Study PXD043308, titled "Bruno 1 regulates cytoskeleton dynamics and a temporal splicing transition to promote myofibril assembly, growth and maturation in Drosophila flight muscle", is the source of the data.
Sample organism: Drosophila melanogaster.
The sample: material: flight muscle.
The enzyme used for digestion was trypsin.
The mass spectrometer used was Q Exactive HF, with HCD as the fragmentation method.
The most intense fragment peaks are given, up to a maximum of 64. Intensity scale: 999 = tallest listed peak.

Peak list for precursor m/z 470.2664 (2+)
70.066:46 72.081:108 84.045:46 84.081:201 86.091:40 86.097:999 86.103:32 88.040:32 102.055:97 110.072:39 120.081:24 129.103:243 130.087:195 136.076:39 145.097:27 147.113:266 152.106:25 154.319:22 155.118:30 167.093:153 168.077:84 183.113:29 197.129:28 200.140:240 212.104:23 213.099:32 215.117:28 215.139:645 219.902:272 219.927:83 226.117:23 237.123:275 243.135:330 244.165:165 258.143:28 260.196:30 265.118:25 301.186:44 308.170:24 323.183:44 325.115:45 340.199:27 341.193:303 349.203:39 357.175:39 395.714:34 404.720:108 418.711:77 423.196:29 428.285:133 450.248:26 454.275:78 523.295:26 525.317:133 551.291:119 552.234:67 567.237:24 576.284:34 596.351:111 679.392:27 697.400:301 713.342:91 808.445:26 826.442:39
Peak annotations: {"147.11": "y1 +K", "341.19": "y2 +H[+57.0215]", "454.28": "y3 +L", "525.32": "y4 +A", "596.35": "y5 +A", "697.40": "y6 +T", "349.20": "y6^2+", "826.44": "y7 +E", "243.14": "b2 +LE", "129.10": "y1-H2O", "130.09": "y1-NH3", "323.18": "y2-H2O", "679.39": "y6-H2O", "340.20": "y6-H2O^2+", "404.72": "y7-H2O^2+", "215.14": "a2", "308.17": "internal LH[+57.0215]", "450.25": "internal AALH[+57.0215]", "84.05": "Imm-E-H2O", "84.08": "Imm-K-NH3", "86.10": "Imm-L/I", "102.06": "Imm-E", "110.07": "Imm-H"}
Call: LETAALH[+57.0215]K (90%)
PTMs: carbamidomethylation on H7; Molecular formula: C41H70N12O13; Calculated monoisotopic mass: 938.5185 Da; Organism: Drosophila melanogaster; Measured neutral mass: 938.518 Da; Stretches of unproven order: none